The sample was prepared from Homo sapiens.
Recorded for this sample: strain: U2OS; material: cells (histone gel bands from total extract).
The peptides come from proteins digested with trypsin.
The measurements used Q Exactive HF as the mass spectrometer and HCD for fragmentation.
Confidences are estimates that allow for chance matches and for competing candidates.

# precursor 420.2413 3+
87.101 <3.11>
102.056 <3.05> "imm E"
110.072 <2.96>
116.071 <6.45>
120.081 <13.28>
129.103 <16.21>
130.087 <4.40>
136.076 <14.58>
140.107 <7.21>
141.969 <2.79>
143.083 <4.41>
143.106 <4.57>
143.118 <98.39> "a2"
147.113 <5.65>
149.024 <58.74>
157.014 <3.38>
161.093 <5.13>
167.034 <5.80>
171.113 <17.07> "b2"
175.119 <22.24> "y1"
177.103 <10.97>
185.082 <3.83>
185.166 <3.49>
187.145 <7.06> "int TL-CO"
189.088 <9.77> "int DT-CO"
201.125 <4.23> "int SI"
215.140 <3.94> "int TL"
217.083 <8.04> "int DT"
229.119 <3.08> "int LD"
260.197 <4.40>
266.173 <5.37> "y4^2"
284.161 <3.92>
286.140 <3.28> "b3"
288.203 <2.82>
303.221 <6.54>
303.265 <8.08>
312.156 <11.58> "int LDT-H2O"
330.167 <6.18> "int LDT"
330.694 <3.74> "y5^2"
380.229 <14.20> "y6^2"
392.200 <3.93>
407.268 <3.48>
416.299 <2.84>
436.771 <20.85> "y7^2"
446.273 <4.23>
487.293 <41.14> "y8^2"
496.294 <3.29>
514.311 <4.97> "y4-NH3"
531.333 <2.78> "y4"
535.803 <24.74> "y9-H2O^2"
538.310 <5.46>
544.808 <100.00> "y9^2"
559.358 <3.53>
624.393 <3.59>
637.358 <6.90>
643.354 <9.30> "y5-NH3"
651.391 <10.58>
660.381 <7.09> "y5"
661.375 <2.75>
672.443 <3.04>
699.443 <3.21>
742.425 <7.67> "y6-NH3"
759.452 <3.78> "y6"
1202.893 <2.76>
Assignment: GLDTLVESIRR, 99%
Modified residues: none; Monoisotopic mass: 1257.7041 Da; Mass error: -1.6 ppm; Matched intensity: 63%; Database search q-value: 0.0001; Source protein: B-cell lymphoma/leukemia 10 (BCL10, O95999); Position in protein: 78-88; Protein's organism: Homo sapiens; Neutral mass: 1257.702 Da